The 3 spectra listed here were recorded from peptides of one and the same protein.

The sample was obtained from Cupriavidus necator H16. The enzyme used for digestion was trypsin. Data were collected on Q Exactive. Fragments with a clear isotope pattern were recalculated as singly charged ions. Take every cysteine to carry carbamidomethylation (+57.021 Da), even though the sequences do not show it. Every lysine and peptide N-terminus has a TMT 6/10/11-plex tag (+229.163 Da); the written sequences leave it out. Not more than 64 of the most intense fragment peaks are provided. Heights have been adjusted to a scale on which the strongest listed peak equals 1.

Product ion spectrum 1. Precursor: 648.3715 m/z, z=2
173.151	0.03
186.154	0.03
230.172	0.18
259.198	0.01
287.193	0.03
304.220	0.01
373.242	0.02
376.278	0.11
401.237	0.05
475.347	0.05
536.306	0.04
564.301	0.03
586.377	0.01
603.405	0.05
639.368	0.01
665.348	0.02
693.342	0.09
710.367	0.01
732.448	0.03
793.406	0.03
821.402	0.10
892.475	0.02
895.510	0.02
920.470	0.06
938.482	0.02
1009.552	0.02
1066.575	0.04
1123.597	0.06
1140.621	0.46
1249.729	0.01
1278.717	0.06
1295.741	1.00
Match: GNYEQVK
Match probability: 99%
Runners-up: none found
Peaks accounted for: 230.172: cleaved tag | 259.198: a1 | 287.193: b1 | 373.242: a2 | 376.278: y1 | 401.237: b2 | 475.347: y2 | 536.306: a3 | 564.301: b3 | 586.377: y3-NH3 | 603.405: y3 | 639.368: precursor-H2O²⁺ | 665.348: a4 | 693.342: b4 | 732.448: y4 | 793.406: a5 | 821.402: b5 | 892.475: a6 | 895.510: y5 | 920.470: b6 | 1009.552: y6 | 1295.741: precursor

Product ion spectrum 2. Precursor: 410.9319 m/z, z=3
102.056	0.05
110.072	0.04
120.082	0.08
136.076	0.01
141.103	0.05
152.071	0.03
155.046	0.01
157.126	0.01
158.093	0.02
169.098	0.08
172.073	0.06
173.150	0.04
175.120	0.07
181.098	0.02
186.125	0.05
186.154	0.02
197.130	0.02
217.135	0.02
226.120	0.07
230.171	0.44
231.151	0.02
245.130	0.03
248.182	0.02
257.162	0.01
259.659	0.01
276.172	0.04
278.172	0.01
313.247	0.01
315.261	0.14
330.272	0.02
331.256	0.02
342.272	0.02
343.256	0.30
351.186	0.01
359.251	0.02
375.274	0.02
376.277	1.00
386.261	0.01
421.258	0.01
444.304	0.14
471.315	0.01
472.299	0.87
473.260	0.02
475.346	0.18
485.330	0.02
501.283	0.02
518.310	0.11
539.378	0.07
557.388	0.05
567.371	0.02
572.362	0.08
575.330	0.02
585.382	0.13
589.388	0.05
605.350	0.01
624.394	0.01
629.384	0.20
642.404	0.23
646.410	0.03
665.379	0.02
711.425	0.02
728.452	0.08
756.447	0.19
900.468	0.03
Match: IEIGNVK
Match probability: 99%
Runners-up: none found
Peaks accounted for: 102.056: Imm-E | 172.073: internal-GN | 230.171: cleaved tag | 315.261: a1 | 343.256: b1 | 359.251: y1-NH3 | 376.277: y1 | 444.304: a2 | 472.299: b2 | 475.346: y2 | 557.388: a3 | 567.371: b3-H2O | 572.362: y3-NH3 | 585.382: b3 | 589.388: y3 | 624.394: b4-H2O | 629.384: y4-NH3 | 642.404: b4 | 646.410: y4 | 728.452: a5 | 756.447: b5

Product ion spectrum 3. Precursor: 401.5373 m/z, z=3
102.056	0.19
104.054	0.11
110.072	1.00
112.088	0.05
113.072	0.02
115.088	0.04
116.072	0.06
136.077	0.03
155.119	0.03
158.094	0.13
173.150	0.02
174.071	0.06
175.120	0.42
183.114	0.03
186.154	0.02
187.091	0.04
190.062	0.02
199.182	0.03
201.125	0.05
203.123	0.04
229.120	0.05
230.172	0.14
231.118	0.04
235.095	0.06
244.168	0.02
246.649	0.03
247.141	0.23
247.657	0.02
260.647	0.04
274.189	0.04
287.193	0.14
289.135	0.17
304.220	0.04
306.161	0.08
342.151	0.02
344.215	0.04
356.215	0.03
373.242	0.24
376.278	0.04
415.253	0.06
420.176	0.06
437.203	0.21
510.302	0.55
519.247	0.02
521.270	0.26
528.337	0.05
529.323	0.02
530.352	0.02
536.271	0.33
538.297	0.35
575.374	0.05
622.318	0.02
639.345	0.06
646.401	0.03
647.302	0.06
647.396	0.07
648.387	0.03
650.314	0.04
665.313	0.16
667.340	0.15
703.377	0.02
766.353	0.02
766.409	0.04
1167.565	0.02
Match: GNHEVMMR
Match probability: 99%
Runners-up: none found
Peaks accounted for: 102.056: Imm-E | 104.054: Imm-M | 110.072: Imm-H | 112.088: Imm-R-NH3 | 158.094: y1-NH3 | 175.120: y1 | 201.125: internal-EV-CO | 203.123: internal-VM-CO | 229.120: internal-EV | 230.172: cleaved tag | 231.118: internal-VM | 260.647: b3-H2O²⁺ | 287.193: b1 | 289.135: y2-NH3 | 306.161: y2 | 373.242: a2 | 420.176: y3-NH3 | 437.203: y3 | 510.302: a3 | 519.247: y4-NH3 | 521.270: b3-NH3 | 536.271: y4 | 538.297: b3 | 639.345: a4 | 647.302: y5-H2O | 650.314: b4-NH3 | 665.313: y5 | 667.340: b4 | 766.409: b5

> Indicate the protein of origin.
Aconitate hydratase (acnA, Q0K8F1).

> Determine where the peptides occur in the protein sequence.
IEIGNVK (382-388), GNYEQVK (610-616), GNHEVMMR (713-720).

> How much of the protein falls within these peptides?
22 of 901 amino acid residues (2%).